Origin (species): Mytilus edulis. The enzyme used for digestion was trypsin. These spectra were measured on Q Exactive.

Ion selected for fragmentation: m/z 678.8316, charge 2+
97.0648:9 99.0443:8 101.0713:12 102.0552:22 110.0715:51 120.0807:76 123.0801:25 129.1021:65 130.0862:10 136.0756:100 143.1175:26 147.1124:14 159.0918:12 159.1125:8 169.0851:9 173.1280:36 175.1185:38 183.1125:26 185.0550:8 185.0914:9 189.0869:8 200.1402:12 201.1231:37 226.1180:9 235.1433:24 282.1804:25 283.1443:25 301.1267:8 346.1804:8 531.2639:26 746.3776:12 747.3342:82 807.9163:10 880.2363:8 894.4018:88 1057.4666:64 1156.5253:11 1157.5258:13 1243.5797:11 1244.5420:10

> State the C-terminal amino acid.
R = arginine.

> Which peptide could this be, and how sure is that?
ISVYFSEANGNR
Match confidence: 0.99

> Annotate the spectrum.
102.0552 imm(E), 120.0807 imm(F), 136.0756 imm(Y), 173.1280 a2, 175.1185 y1, 183.1125 b2-H2O, 201.1231 b2, 282.1804 b3-H2O, 346.1804 y3, 531.2639 y5, 747.3342 y7, 894.4018 y8, 1057.4666 y9, 1156.5253 y10, 1157.5258 y10 13C, 1243.5797 y11

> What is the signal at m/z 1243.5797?
mz=1243.5797; ion=y11; description=the last 11 residues (SVYFSEANGNR), charge 1+

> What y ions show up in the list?
y1, y3, y5, y7, y8, y9, y10 and y11.

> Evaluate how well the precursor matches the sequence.
The theoretical value, m/z 678.8308, yields a relative error of +1.2 ppm.